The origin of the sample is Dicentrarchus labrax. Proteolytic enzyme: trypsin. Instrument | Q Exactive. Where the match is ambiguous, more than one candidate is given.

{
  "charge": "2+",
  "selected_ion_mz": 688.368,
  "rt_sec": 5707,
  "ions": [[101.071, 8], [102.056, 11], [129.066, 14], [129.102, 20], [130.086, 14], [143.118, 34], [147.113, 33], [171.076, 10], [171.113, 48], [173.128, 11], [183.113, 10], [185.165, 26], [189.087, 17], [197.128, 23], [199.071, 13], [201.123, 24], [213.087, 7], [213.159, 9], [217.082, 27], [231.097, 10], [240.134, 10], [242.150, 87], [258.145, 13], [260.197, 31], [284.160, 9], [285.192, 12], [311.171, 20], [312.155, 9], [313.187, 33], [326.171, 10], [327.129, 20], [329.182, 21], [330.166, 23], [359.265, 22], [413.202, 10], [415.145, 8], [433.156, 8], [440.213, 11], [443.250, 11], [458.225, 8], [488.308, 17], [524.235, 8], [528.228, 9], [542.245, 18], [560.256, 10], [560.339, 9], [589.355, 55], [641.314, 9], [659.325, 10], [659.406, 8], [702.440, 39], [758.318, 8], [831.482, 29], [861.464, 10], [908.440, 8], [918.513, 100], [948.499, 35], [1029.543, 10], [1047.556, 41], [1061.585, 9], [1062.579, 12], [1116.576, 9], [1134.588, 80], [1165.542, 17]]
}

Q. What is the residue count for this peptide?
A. Length: 13 residues.

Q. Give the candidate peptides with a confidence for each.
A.
1) AGLSESEITEVLK - secure

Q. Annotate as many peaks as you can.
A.
* 101.071 = a2
* 102.056 = imm(E)
* 129.066 = b2
* 129.102 = y1-H2O
* 130.086 = y1-NH3
* 143.118 = int. GL-CO
* 147.113 = y1
* 171.113 = int. GL
* 173.128 = int. LS-CO
* 183.113 = int. LS-H2O
* 185.165 = int. VL-CO
* 189.087 = int. SE-CO
* 199.071 = int. SE-H2O
* 201.123 = int. LS
* 213.087 = int. TE-H2O
* 213.159 = int. VL
* 217.082 = int. SE
* 231.097 = int. TE
* 240.134 = int. GLS-H2O
* 242.150 = b3
* 258.145 = int. GLS
* 260.197 = y2
* 311.171 = b4-H2O
* 312.155 = int. LSE-H2O
* 329.182 = b4
* 330.166 = int. LSE
* 359.265 = y3
* 433.156 = int. SESE
* 440.213 = b5-H2O
* 443.250 = int. ITEV
* 458.225 = b5
* 488.308 = y4
* 589.355 = y5
* 702.440 = y6
* 831.482 = y7
* 918.513 = y8
* 1029.543 = y9-H2O
* 1047.556 = y9
* 1116.576 = y10-H2O
* 1134.588 = y10

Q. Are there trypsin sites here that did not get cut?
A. No, none.